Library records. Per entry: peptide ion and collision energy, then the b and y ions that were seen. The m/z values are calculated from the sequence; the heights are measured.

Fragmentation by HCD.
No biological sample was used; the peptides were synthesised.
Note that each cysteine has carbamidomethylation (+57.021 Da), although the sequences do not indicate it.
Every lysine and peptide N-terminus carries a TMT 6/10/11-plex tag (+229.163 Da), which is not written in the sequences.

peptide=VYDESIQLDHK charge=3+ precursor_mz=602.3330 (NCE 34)
257.171 : 689 [y2^2]; 314.684 : 260 [y3^2];
329.239 : 160 [b1]; 371.226 : 190 [y4^2];
376.276 : 849 [y1]; 435.256 : 110 [y5^2];
491.798 : 50 [y6^2]; 492.302 : 130 [b2];
513.335 : 999 [y2]; 535.314 : 40 [y7^2];
599.835 : 50 [y8^2]; 607.329 : 360 [b3];
628.362 : 509 [y3]; 657.349 : 10 [y9^2];
715.362 : 30 [b10^2]; 736.371 : 340 [b4];
738.880 : 40 [y10^2]; 741.446 : 330 [y4];
823.404 : 789 [b5]; 869.504 : 90 [y5];
936.488 : 240 [b6]; 982.588 : 10 [y6];
1064.546 : 140 [b7]; 1069.620 : 10 [y7];
1177.630 : 20 [b8]; 1292.657 : 70 [b9]

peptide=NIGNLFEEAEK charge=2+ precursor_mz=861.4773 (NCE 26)
344.213 : 789 [b1]; 376.276 : 999 [y1];
457.297 : 979 [b2]; 505.318 : 300 [y2];
514.319 : 270 [b3]; 576.355 : 659 [y3];
628.362 : 420 [b4]; 689.874 : 50 [y10^2];
705.398 : 490 [y4]; 741.446 : 629 [b5];
834.441 : 450 [y5]; 888.514 : 400 [b6];
981.509 : 679 [y6]; 1017.557 : 440 [b7];
1094.593 : 290 [y7]; 1146.599 : 480 [b8];
1208.636 : 170 [y8]; 1217.636 : 250 [b9];
1265.657 : 929 [y9]; 1346.679 : 539 [b10];
1378.742 : 370 [y10]

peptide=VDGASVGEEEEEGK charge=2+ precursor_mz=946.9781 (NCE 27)
329.239 : 260 [b1]; 376.276 : 80 [y1];
433.297 : 310 [y2]; 444.266 : 999 [b2];
501.287 : 60 [b3]; 562.340 : 150 [y3];
572.324 : 130 [b4]; 659.356 : 120 [b5];
691.382 : 120 [y4]; 758.425 : 160 [b6];
815.446 : 40 [b7]; 820.425 : 90 [y5];
944.489 : 120 [b8]; 949.468 : 110 [y6];
1078.510 : 30 [y7]; 1135.532 : 190 [y8];
1202.574 : 50 [b10]; 1234.600 : 50 [y9];
1321.632 : 70 [y10]; 1331.616 : 60 [b11];
1449.691 : 330 [y12]; 1460.659 : 60 [b12];
1564.718 : 80 [y13]

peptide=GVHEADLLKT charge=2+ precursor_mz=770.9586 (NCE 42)
287.192 : 480 [b1]; 386.260 : 519 [b2];
419.716 : 90 [b6^2]; 477.323 : 270 [y2];
523.319 : 410 [b3]; 578.332 : 20 [y8^2];
590.407 : 130 [y3]; 652.362 : 410 [b4];
703.492 : 230 [y4]; 711.429 : 50 [b9^2];
723.399 : 150 [b5]; 818.518 : 80 [y5];
838.426 : 999 [b6]; 889.556 : 120 [y6];
951.510 : 270 [b7]; 1018.598 : 100 [y7];
1064.594 : 140 [b8]; 1155.657 : 60 [y8]

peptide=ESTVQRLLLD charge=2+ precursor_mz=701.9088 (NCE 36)
134.045 : 10 [y1]; 247.129 : 130 [y2];
359.213 : 280 [b1]; 360.213 : 20 [y3];
446.245 : 80 [b2]; 465.764 : 460 [b6^2];
522.306 : 240 [b7^2]; 522.806 : 110 [y9^2];
547.292 : 200 [b3]; 578.848 : 829 [b8^2];
629.398 : 70 [y5]; 635.390 : 999 [b9^2];
646.361 : 460 [b4]; 757.457 : 60 [y6];
774.419 : 120 [b5]; 856.525 : 80 [y7];
957.573 : 60 [y8]; 1044.605 : 260 [y9];
1156.689 : 40 [b8]

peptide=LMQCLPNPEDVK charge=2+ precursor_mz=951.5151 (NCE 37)
343.254 : 879 [b1]; 376.276 : 859 [y1];
474.295 : 430 [b2]; 475.344 : 969 [y2];
590.371 : 290 [y3]; 602.353 : 529 [b3];
719.414 : 20 [y4]; 762.384 : 999 [b4];
816.466 : 799 [y5]; 875.468 : 579 [b5];
930.509 : 130 [y6]; 972.521 : 70 [b6];
1027.562 : 809 [y7]; 1086.564 : 240 [b7];
1140.646 : 90 [y8]; 1300.677 : 50 [y9];
1312.659 : 40 [b9]; 1427.686 : 120 [b10];
1526.754 : 30 [b11]; 1559.776 : 40 [y11]